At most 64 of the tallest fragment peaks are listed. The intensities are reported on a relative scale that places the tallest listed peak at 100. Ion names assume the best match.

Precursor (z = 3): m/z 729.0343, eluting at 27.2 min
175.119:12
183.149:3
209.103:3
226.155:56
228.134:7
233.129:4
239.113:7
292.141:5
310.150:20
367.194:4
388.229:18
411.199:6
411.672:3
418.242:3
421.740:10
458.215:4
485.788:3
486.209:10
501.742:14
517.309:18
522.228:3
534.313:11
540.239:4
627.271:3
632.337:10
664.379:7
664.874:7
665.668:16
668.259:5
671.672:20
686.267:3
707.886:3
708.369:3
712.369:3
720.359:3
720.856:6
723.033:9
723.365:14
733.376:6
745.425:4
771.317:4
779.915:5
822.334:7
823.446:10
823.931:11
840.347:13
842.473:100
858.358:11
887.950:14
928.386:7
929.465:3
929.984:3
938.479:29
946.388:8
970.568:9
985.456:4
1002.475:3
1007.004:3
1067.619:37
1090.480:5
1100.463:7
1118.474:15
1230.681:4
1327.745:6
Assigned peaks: 175.119 y1, 209.103 internal AH, 226.155 internal PK, 239.113 internal HT, 292.141 b3-H2O, 310.150 b3, 411.199 b4, 418.242 y4, 421.740 y8²⁺, 485.788 y9²⁺, 517.309 y5, 522.228 b5-H2O, 534.313 y10²⁺, 540.239 b5, 627.271 b6, 632.337 y6, 664.379 y12²⁺, 671.672 y19³⁺, 707.886 y13²⁺, 723.033 precursor-H2O³⁺, 723.365 precursor-NH3³⁺, 745.425 y7, 779.915 y15²⁺, 840.347 b9-H2O, 842.473 y8, 858.358 b9, 887.950 y17²⁺, 929.465 y18-H2O²⁺, 938.479 y18²⁺, 970.568 y9, 1007.004 y19²⁺, 1067.619 y10, 1090.480 a11, 1100.463 b11-H2O, 1118.474 b11, 1230.681 y11, 1327.745 y12
Peptide call: TAHTESGSSPYPKPIDVATAR (near certain)
Mods: none | Elemental formula: C94H149N27O33 | Monoisotopic mass: 2184.0811 Da | Error: -0.0 ppm | Bonds covered: 16 of 20 | Source protein: NADH-quinone oxidoreductase subunit B (nuoB, Q0RRW7) | Protein positions: 159-179 | Neutral mass: 2184.081 Da

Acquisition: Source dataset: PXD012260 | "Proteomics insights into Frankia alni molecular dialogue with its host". The sample material stems from Frankia alni ACN14a. Sample details: strain: ACN14a. Protease used: trypsin. Spectra were acquired on Q Exactive.